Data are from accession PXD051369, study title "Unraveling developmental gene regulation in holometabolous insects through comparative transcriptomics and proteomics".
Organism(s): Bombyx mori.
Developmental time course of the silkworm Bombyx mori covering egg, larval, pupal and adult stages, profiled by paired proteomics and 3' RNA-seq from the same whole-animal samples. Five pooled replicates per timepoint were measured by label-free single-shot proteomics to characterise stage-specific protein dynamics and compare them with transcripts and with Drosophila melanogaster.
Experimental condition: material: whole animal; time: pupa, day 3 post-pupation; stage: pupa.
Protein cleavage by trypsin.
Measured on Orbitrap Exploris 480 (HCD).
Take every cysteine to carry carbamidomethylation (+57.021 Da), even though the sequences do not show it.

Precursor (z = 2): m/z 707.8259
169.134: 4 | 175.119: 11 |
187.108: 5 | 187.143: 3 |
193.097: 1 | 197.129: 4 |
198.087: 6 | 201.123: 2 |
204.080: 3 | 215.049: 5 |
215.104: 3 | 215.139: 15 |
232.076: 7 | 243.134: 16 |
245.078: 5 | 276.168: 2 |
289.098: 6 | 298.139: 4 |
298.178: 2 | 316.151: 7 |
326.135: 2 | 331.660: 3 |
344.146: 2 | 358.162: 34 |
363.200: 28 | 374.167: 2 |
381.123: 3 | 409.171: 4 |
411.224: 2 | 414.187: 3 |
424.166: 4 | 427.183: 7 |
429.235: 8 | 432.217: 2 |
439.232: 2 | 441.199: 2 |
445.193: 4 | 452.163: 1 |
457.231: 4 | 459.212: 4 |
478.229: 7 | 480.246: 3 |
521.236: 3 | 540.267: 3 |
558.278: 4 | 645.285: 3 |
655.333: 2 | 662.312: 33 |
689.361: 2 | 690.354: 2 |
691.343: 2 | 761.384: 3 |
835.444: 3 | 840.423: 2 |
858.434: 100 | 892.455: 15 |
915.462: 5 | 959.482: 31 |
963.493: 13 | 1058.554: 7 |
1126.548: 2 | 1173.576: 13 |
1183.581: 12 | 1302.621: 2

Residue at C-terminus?
R, that is, arginine.

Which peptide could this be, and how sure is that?
ACGYAGEPGIYTR (0.99)

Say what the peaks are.
175.119 (y1); 204.080 (a2); 232.076 (b2); 276.168 (y2); 289.098 (b3); 424.166 (a4); 439.232 (y3); 452.163 (b4); 689.361 (y6-17); 835.444 (y7); 892.455 (y8); 963.493 (y9); 1126.548 (y10); 1183.581 (y11)

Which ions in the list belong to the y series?
y1, y2, y3, y7, y8, y9, y10 and y11.